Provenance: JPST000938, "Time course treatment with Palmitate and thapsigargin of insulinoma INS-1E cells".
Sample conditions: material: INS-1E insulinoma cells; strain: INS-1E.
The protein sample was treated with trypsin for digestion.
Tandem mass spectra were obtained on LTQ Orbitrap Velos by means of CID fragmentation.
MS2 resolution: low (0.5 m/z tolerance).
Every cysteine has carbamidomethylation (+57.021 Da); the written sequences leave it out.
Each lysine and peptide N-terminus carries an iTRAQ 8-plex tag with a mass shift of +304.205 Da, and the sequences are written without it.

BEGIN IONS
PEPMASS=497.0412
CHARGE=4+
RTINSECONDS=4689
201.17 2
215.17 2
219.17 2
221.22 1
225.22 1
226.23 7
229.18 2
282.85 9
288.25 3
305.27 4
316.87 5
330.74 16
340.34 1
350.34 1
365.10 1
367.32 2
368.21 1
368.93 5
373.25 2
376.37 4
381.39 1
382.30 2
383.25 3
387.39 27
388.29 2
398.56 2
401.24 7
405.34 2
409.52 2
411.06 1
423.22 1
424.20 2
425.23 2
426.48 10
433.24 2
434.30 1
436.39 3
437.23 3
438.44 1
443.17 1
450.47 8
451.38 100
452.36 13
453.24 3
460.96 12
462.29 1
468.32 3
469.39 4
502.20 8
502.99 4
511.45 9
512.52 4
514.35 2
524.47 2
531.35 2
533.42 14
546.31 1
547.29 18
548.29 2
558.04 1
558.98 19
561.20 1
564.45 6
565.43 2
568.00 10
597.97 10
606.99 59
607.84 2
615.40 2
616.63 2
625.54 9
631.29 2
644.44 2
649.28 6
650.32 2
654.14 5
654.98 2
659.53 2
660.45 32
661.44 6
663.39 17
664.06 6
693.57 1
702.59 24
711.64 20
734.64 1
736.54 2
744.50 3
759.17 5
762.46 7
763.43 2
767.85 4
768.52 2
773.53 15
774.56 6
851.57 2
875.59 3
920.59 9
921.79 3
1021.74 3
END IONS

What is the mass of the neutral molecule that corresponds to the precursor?
Neutral mass = 4 × (m/z − 1.00728) = 1984.136 Da.

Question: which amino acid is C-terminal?
K, that is, lysine.

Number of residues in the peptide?
Residues: 13.

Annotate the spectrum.
451.38 → y1
606.99 → y8²⁺
660.45 → b4
387.39 → b5²⁺
702.59 → b11-H2O²⁺
711.64 → b11²⁺ or y10-NH3²⁺
558.98 → b8-H2O²⁺
547.29 → b3
663.39 → y9²⁺
330.74 → b4²⁺
773.53 → b5
533.42 → y7²⁺
452.36 → y1 isotope
460.96 → b6²⁺
426.48 → y5²⁺
568.00 → b8²⁺
597.97 → y8-H2O²⁺
282.85 → y2²⁺
511.45 → b7²⁺
920.59 → b6
625.54 → b9²⁺
226.23 → y1²⁺
564.45 → y2
774.56 → b5 isotope
376.37 → b1
1021.74 → b7
405.34 → a2
548.29 → b3 isotope
433.24 → b2
565.43 → y2 isotope

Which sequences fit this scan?
AGNILFTLDGDIK
Conf.: confident, 99%

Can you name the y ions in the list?
y1, y2, y5, y7, y8 and y9.